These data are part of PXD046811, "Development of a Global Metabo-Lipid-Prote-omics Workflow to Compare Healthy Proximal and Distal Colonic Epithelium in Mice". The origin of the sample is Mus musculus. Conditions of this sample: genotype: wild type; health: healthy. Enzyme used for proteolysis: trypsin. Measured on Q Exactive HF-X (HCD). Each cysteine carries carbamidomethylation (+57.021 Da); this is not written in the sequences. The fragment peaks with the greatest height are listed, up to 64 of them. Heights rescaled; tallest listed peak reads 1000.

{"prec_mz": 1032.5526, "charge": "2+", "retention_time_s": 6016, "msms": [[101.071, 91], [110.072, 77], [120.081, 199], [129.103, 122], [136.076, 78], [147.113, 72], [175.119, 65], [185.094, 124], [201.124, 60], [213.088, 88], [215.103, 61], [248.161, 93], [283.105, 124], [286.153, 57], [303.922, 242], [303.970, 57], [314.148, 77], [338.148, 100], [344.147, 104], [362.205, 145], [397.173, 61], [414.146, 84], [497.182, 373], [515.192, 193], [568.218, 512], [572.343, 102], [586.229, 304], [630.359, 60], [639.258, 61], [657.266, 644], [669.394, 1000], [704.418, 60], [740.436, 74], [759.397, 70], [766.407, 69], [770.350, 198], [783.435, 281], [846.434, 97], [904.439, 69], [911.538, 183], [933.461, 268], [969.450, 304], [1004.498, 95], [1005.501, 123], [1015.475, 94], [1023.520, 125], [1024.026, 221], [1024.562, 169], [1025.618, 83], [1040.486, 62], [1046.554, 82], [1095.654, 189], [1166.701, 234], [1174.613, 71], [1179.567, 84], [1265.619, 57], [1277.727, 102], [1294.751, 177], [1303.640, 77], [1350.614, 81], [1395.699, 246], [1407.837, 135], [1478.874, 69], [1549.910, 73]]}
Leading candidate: [Gln->pyro-Glu]-QGNMTAALQAALKNPPINTK
Confidence in the match: 99%
Modifications: cyclisation to pyroglutamate on the N-terminus
Molecular formula: C89H150N26O28S
Precursor error: +3.5 ppm
Explained intensity: 65%
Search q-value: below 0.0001
From protein: Actin-related protein 2/3 complex subunit 5 (Arpc5, Q9CPW4)
Species: Mus musculus
Peak annotations: 101.071 -> immonium Q | 129.103 -> y1-H2O | 147.113 -> y1 | 248.161 -> y2 | 283.105 -> b3 | 362.205 -> y3 | 414.146 -> b4 | 497.182 -> b5-H2O | 515.192 -> b5 | 568.218 -> b6-H2O | 572.343 -> y5 | 586.229 -> b6 | 639.258 -> b7-H2O | 657.266 -> b7 | 669.394 -> y6 | 704.418 -> y13++ | 766.407 -> y7-NH3 | 770.350 -> b8 | 783.435 -> y7 | 911.538 -> y8 | 969.450 -> b10 | 1040.486 -> b11 | 1095.654 -> y10 | 1166.701 -> y11 | 1277.727 -> y12-NH3 | 1294.751 -> y12 | 1395.699 -> b14 | 1407.837 -> y13 | 1478.874 -> y14 | 1549.910 -> y15